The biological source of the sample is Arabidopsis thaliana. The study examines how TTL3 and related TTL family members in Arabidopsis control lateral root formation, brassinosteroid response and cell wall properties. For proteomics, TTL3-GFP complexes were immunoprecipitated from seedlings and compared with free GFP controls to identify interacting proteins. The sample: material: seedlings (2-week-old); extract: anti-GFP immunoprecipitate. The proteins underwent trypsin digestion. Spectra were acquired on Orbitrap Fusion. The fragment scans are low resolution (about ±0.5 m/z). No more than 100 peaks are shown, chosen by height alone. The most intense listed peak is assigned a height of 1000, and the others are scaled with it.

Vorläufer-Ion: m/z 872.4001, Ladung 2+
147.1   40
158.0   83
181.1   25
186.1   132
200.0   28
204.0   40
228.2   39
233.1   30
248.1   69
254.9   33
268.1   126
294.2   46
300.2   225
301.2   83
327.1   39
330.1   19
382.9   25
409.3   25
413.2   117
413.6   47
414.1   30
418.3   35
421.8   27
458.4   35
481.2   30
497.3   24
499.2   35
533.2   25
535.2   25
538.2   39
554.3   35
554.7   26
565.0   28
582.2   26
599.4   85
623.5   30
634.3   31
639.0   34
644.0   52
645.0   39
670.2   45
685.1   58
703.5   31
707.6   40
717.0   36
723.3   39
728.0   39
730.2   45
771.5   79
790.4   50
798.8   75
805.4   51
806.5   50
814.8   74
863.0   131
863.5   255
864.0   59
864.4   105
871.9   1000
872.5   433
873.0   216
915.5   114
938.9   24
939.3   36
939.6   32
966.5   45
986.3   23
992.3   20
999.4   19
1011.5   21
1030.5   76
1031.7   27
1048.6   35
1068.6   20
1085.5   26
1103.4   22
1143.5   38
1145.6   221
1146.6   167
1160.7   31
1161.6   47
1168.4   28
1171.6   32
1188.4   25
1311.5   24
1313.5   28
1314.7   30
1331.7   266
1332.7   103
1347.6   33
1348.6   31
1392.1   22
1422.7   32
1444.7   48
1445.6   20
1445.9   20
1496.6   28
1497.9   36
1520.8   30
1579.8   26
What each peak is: 147.1 [y1 +K], 248.1 [y2 +T], 418.3 [y4 +AV], 533.2 [y5 +D], 670.2 [y6 +H], 771.5 [y7 +T], 915.5 [y9 +GS], 458.4 [y9²⁺], 1030.5 [y10 +D], 1145.6 [y11 +D], 1331.7 [y12 +W], 1444.7 [y13 +L], 186.1 [b2 +[Carbamidomethyl]-GA], 300.2 [b3 +N], 413.2 [b4 +L], 599.4 [b5 +W], 1496.6 [b14], 330.1 [y3-NH3], 582.2 [b5-NH3], 1579.8 [b15-H2O], 158.0 [a2], 863.5 [prec-H2O²⁺], 1146.6 [y11+i], 1332.7 [y12+i], 1445.6 [y13+i]
Candidates:
1. [Carbamidomethyl]-GANLWDDGSTHDAVTK | likely
Neutral mass: 1742.786 Da